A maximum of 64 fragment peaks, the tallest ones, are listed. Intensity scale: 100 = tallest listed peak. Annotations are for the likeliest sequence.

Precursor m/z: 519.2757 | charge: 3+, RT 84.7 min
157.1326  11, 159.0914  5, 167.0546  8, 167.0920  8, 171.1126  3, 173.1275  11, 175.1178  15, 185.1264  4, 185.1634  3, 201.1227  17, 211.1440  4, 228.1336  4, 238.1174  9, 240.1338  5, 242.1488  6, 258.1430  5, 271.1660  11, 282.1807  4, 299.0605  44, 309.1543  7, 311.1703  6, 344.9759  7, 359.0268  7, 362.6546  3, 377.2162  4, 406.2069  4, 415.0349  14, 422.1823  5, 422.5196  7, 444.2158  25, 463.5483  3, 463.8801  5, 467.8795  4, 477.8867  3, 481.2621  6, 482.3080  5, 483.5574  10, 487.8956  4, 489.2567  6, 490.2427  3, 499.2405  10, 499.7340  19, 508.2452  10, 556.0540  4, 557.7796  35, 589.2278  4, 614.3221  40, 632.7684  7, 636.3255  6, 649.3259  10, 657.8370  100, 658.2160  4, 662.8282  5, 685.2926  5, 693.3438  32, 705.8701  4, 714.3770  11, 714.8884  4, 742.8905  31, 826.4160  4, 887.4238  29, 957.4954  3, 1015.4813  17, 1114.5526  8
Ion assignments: y1 +R (175.1178); y3 +WQ (489.2567); y4 +F (636.3255); y5 +G (693.3438); y6 +H[Carbamidomethyl] (887.4238); y6^2 (444.2158); y7 +Q (1015.4813); y7^2 (508.2452); y8 +V (1114.5526); y8^2 (557.7796); y9^2 +L (614.3221); y10^2 +S (657.8370); y11^2 +L (714.3770); y12^2 +G (742.8905); b3 +AGL (242.1488); y7-17^2 (499.7340); y10-17^2 (649.3259); y11-17^2 (705.8701); b4-18 (311.1703); internal GL (171.1126); internal LS-28 (173.1275); internal LS (201.1227); internal VQ (228.1336); internal GLS-18 (240.1338); internal GLS (258.1430); Imm-W (159.0914)
Candidates, best first:
1) AGLSLVQH[Carbamidomethyl]GFWQR (90%)
Calculated mass: 1554.8055 Da; Mass error: -0.2 ppm; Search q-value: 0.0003; Measured neutral mass: 1554.805 Da; Stretches of unproven order: W11-Q12

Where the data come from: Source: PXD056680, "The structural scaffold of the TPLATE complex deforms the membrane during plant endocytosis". Species of origin: Arabidopsis thaliana. Digestion protease: trypsin.